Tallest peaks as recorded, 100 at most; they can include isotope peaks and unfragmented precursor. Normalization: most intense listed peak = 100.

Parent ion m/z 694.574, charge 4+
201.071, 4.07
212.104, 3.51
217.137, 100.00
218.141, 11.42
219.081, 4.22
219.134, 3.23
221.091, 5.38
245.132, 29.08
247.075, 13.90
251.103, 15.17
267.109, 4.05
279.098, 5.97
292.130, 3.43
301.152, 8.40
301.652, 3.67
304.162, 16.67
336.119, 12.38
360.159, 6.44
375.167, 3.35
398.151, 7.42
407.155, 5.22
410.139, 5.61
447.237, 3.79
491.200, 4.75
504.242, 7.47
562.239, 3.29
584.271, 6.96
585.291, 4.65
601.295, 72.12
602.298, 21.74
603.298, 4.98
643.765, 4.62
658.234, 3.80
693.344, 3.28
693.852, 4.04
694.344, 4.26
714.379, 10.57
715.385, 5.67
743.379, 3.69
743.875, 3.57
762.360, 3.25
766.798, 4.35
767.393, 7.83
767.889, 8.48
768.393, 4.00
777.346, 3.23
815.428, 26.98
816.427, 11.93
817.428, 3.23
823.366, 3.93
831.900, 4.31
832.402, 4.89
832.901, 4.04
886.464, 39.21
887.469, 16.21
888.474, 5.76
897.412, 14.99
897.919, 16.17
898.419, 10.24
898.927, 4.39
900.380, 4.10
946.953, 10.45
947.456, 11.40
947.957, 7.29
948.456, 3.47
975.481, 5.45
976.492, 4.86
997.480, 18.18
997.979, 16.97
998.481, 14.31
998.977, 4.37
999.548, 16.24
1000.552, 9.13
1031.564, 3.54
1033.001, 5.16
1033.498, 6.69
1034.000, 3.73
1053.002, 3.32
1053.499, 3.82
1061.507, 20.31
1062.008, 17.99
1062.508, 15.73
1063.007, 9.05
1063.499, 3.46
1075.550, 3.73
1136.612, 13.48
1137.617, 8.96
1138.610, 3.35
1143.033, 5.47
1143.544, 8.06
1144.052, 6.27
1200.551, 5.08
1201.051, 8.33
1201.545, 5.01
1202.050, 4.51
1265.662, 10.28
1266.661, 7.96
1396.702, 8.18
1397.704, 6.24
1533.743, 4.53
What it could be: {"MLMDYGATVMEHMEHLATLPAEER": "99%"}
Modifications: none
Calculated monoisotopic mass: 2774.2536 Da
Intensity explained: 88%
Bonds covered: 20 of 23
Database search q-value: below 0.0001
Measured neutral mass: 2774.267 Da
Order not shown by the fragments: M1-L2, A21-E22, E23-R24
Fragment assignments: y2+ = 304.162, y4+ = 504.242, y5+ = 601.295, y5++ = 301.152, y6+ = 714.379, y7+ = 815.428, y8+ = 886.464, y9+ = 999.548, y10+ = 1136.612, y11+ = 1265.662, y12+ = 1396.702, y13+ = 1533.743, y14++ = 831.900, y15++ = 897.412, y16++ = 946.953, y17++ = 997.480, y18++ = 1033.001, y19++ = 1061.507, y20++ = 1143.033, y20+++ = 762.360, y21++ = 1200.551, b2+ = 245.132, b4+ = 491.200, y5-NH3+ = 584.271, a2+ = 217.137, internal MD-CO = 219.081, internal YG = 221.091, internal MD = 247.075, internal DY-CO = 251.103, internal EH = 267.109, internal DY = 279.098, internal YGA = 292.130, internal DYG = 336.119, internal LMD = 360.159, internal MEH = 398.151, internal DYGA = 407.155, internal MDY = 410.139, a2+ 13C = 218.141, y5++ 13C = 301.652, y5+ 13C = 602.298, y5+ 13C2 = 603.298, y6+ 13C = 715.385, y7+ 13C = 816.427, y7+ 13C2 = 817.428, y14++ 13C = 832.402, y14++ 13C2 = 832.901, y8+ 13C = 887.469, y8+ 13C2 = 888.474, y15++ 13C = 897.919, y15++ 13C2 = 898.419, y15++ 13C3 = 898.927, y16++ 13C = 947.456, y16++ 13C2 = 947.957, y16++ 13C3 = 948.456, y17++ 13C = 997.979, y17++ 13C2 = 998.481, y17++ 13C3 = 998.977, y9+ 13C = 1000.552, y18++ 13C = 1033.498, y18++ 13C2 = 1034.000, y19++ 13C = 1062.008, y19++ 13C2 = 1062.508, y19++ 13C3 = 1063.007, y10+ 13C = 1137.617, y10+ 13C2 = 1138.610, y20++ 13C = 1143.544, y20++ 13C2 = 1144.052, y21++ 13C = 1201.051, y21++ 13C2 = 1201.545, y21++ 13C3 = 1202.050, y11+ 13C = 1266.661, y12+ 13C = 1397.704

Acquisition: Protease used: trypsin. Ion dissociation was performed by HCD.